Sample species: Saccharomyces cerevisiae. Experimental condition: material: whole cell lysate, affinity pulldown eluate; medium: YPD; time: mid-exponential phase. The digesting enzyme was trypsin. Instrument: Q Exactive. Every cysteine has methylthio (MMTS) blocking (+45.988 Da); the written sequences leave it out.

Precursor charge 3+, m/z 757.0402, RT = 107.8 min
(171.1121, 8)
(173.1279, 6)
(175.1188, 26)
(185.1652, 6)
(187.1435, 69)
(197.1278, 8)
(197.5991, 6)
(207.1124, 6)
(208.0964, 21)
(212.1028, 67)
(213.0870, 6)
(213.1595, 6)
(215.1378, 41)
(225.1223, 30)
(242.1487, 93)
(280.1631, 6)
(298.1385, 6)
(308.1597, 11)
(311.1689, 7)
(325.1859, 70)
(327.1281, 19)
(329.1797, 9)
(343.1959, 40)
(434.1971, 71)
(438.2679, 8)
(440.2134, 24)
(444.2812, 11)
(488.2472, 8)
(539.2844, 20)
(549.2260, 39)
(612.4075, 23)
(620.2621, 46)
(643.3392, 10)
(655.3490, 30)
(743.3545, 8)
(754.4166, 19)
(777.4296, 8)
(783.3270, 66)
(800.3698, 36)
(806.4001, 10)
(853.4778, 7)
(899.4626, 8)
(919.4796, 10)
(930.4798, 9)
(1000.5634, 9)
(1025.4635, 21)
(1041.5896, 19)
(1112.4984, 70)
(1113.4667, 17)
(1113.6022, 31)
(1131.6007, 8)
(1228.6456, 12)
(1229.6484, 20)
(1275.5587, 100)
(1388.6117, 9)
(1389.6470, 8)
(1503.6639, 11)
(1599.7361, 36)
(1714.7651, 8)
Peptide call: LQTIVDPNIYSK(+114.04)YADGSDR, probability 0.90
Chemical formula: C98H153N27O35
Backbone bonds with an ion: 12 of 18
Source protein: Ribosome biogenesis protein ERB1 (ERB1, Q04660)
Position in protein: 116-134
Species: Saccharomyces cerevisiae
Observed mass: 2268.099 Da
Peak annotations:
1275.56: y10
242.15: b2
434.20: y4
1112.50: y9
325.19: b3-H2O
187.14: int. TI-CO
212.10: int. PN
783.33: y7
620.26: y6
215.14: int. TI
343.20: b3
549.23: y5
800.37: y13(2+)
1599.74: y13
225.12: b2-NH3
175.12: y1
440.21: int. DPNI
1025.46: y8
327.13: int. DPN
197.13: int. TI-H2O
1714.77: y14
488.25: int. PNIY
438.27: b4-H2O
213.16: int. IV
213.09: int. DP
185.17: int. IV-CO